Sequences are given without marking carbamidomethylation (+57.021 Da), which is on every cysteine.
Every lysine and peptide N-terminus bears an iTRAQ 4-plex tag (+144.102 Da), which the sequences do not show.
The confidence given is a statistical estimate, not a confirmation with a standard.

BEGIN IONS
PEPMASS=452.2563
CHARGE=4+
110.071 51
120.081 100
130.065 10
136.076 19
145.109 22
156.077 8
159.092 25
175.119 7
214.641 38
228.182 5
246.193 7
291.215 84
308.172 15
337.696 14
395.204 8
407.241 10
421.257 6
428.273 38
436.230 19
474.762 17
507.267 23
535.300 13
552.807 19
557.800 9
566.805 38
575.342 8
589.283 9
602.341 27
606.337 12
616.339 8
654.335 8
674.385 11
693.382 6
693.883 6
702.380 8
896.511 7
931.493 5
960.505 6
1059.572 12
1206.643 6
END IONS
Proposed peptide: YLNAWRPSVFHK - 99%
Elemental formula: C81[13C]6H128N22[15N]2O18
Calculated mass: 1804.9980 Da
Explained intensity: 70%
Bond coverage: 9 of 11
Protein's organism: Mus musculus
Order not fixed by the main ion series: W5-R6, P7-S8
Fragment annotation:
H immonium: 110.07
F immonium: 120.08
Y immonium: 136.08
intact tag: 145.11
W immonium: 159.09
y2++: 214.64
y1+: 291.22
b1+: 308.17
b2+: 421.26
y2+: 428.27
b6++: 474.76
b3+: 535.30
b8-H2O++: 557.80
b8++: 566.81
y3+: 575.34
b4+: 606.34
b9++: 616.34
y10++: 693.38
y10++ isotope: 693.88
b6-NH3+: 931.49

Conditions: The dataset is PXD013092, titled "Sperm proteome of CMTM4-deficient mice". Organism(s): Mus musculus. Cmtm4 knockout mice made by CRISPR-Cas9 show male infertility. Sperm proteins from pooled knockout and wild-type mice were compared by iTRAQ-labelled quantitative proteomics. The sample: material: sperm; itraq mix: Cmtm4 knockout and wild type. Proteins were cut into peptides with trypsin. The measurements were made on Q Exactive.